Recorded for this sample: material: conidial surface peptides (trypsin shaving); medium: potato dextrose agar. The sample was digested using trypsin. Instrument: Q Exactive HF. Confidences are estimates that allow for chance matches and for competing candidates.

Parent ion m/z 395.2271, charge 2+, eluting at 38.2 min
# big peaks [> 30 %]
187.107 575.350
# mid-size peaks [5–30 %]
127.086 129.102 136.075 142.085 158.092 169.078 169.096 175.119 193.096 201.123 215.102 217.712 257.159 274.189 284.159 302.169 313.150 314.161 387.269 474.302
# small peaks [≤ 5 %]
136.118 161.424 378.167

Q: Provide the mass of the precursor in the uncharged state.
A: 788.440 Da, i.e. (m/z − 1.00728) × 2.

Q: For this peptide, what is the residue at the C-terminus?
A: Arginine, i.e. R.

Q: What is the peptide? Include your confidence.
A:
- DVTSLVR	near certain, 99%

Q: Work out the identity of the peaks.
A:
187.11	a2
575.35	y5
175.12	y1
474.30	y4
284.16	int. TSL-H2O
387.27	y3
257.16	y2-NH3
215.10	b2
201.12	int. VT
274.19	y2
302.17	int. TSL
158.09	y1-NH3